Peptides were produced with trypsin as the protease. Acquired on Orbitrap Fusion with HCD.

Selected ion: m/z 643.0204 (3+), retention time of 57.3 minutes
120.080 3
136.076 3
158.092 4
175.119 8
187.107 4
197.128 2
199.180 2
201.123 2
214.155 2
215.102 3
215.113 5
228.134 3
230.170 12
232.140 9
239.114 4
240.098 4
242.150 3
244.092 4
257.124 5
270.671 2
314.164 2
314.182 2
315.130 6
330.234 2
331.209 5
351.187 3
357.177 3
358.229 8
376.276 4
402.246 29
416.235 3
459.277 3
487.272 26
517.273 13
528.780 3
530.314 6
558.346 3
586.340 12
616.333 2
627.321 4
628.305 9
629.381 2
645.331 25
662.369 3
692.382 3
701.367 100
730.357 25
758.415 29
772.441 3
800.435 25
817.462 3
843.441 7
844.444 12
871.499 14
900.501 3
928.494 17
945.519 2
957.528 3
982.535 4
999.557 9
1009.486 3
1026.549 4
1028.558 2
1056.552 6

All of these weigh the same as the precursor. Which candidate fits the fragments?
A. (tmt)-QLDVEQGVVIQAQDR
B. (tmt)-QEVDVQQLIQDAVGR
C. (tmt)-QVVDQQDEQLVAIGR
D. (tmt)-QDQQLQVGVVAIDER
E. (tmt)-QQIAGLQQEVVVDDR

B, i.e. (tmt)-QEVDVQQLIQDAVGR. b and y ions matched to peaks: 3 for A, 16 for B, 3 for C, 3 for D and 2 for E.

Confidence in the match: 99%
Peak annotations: y1 175.119; y2 232.140; y3 331.209; y4 402.246; y5 517.273; y6 645.331; y7 758.415; y8 871.499; y9 999.557; b1 358.229; b2 487.272; b3 586.340; b4 701.367; b5 800.435; b6 928.494; b7 1056.552; y1-NH3 158.092; y2-NH3 215.113; y3-NH3 314.182; y6-H2O 627.321; y6-NH3 628.305; y6-H2O++ 314.164; y9-NH3 982.535; a1 330.234; a2 459.277; a3 558.346; a5 772.441; a6 900.501; a7 1028.558; VD-CO internal 187.107; QL-CO internal 214.155; VD internal 215.102; VQ internal 228.134; QL internal 242.150; QD internal 244.092; QQ internal 257.124; QDA internal 315.130; IQD internal 357.177; cleaved tag 230.170